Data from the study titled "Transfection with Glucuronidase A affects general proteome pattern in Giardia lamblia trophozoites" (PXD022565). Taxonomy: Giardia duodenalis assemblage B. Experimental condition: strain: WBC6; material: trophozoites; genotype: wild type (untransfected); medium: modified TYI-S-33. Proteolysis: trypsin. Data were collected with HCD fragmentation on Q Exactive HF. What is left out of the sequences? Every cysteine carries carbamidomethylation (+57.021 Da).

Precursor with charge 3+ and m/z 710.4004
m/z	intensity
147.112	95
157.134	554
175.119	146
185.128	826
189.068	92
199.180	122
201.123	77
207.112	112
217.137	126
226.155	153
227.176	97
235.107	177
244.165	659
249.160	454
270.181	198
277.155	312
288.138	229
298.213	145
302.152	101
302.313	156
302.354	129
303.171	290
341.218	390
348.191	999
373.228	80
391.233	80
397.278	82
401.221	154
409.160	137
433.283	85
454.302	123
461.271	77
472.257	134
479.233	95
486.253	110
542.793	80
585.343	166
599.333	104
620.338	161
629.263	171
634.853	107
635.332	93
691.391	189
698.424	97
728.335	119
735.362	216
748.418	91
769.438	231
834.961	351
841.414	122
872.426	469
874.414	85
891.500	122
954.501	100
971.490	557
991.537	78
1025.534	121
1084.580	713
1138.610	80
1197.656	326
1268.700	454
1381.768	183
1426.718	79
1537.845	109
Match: IAYLMGVIAIIVHDTGAFPK [confident, 99%]
Modifications: none
Monoisotopic mass: 2128.1755 Da
Matched intensity: 80%
Backbone bonds with an ion: 15 of 19
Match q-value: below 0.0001
Interpreted peaks:
y(1)	147.112
y(2)	244.165
y(3)	391.233
y(6)	620.338
y(7)	735.362
y(8)	872.426
y(9)	971.490
y(9)++	486.253
y(10)	1084.580
y(10)++	542.793
y(11)	1197.656
y(11)++	599.333
y(12)	1268.700
y(12)++	634.853
y(13)	1381.768
y(13)++	691.391
y(15)	1537.845
y(15)++	769.438
y(16)++	834.961
y(17)++	891.500
b(2)	185.128
b(3)	348.191
b(4)	461.271
b(7)	748.418
y(2)-H2O	226.155
a(2)	157.134
a(4)	433.283
internal MG	189.068
internal II-CO	199.180
internal AY-CO	207.112
internal II	227.176
internal AY	235.107
internal YL-CO	249.160
internal GVI	270.181
internal YL	277.155
internal MGV	288.138
internal IAI	298.213
internal LMG	302.152
internal GVIA	341.218
internal VIAI	397.278
internal LMGV	401.221
internal AYLM	479.233